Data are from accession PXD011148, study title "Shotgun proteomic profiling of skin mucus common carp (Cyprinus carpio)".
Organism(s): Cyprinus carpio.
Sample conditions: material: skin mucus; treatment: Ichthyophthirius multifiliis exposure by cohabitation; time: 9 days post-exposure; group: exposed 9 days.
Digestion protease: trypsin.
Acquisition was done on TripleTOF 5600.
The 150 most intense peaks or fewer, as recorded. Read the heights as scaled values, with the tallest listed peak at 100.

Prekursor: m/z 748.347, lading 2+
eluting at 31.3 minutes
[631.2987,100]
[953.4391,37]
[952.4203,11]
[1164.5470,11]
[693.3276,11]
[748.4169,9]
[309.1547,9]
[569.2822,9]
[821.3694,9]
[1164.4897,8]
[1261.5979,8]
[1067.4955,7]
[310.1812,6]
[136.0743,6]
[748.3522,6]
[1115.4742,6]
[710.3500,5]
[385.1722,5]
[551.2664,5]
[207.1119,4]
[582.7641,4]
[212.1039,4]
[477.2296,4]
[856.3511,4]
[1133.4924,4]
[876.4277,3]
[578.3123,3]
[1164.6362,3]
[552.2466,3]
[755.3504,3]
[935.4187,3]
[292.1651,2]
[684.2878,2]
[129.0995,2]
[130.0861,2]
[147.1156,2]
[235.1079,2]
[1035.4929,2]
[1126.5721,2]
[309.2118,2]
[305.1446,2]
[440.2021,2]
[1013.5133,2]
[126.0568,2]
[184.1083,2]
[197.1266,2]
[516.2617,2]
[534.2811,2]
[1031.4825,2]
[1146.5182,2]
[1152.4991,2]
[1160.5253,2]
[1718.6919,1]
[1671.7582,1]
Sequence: FSPPC(cam)VC(cam)VSVTDK
Estimated confidence: 90%
Modified residues: carbamidomethylation on C5 and carbamidomethylation on C7 | Molecular formula: C64H102N16O21S2 | Theoretical neutral mass: 1494.6847 Da | Share of listed intensity explained: 44% | Bond coverage: 5 of 12 | Observed mass: 1494.679 Da | Residues whose order the peaks leave open: F1-S2, C5-V10, T11-D12
Marked peaks: 130.09 y1-NH3+, 147.12 y1+, 207.11 a2+, 235.11 b2+, 582.76 y10++, 631.30 y11++, 748.35 precursor++, 1067.50 y9+, 1133.49 b10+, 1146.52 y10-H2O+, 1164.55 y10+, 1261.60 y11+